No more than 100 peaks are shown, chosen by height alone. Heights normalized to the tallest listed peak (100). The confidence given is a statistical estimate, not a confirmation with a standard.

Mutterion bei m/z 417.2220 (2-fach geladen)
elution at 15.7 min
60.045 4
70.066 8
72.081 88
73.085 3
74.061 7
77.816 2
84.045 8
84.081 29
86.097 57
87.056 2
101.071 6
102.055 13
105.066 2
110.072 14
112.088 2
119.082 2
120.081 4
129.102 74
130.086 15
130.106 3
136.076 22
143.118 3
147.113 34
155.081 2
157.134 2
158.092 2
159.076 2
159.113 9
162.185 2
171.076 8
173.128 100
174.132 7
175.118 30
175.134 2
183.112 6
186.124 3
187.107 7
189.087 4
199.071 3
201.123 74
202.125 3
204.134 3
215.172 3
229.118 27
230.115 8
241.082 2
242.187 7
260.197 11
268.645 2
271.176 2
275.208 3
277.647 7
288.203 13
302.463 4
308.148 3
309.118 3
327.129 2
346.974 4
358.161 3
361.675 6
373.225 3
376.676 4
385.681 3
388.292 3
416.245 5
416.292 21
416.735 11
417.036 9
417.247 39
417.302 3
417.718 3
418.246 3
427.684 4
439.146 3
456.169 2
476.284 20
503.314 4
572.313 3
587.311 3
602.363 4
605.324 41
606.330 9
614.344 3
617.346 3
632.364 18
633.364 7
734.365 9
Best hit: VEESTLR (prob. 99%)
Mods: none | Elemental formula: C34H60N10O14 | Calculated monoisotopic mass: 832.4290 Da | Error: +0.5 ppm | Matched intensity: 42% | Cleavages seen: 5 of 6 | Source protein: MSP domain-containing protein (100114006, A0A7M7G1Q1) | Protein positions: 191-197 | Observed mass: 832.429 Da | Order not shown by the fragments: S4-T5
Peak labels:
60.045 → Imm-S
72.081 → Imm-V
73.085 → Imm-V M+1
74.061 → Imm-T
84.045 → Imm-E-H2O
86.097 → Imm-L/I
102.055 → Imm-E
112.088 → Imm-R-NH3
158.092 → y_1-NH3
171.076 → ST-H2O internal
175.118 → y_1
189.087 → ST internal
201.123 → a_2
202.125 → a_2 M+1
229.118 → b_2
271.176 → y_2-NH3
288.203 → y_2
358.161 → b_3
476.284 → y_4
587.311 → y_5-H2O
605.324 → y_5
606.330 → y_5 M+1
734.365 → y_6

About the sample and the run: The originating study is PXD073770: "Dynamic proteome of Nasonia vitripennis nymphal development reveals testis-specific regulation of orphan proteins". Organism: Nasonia vitripennis. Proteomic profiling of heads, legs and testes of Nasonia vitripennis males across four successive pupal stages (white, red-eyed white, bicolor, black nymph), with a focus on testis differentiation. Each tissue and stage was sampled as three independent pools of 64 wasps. Digestion protease: trypsin. Spectrometer: Q Exactive HF.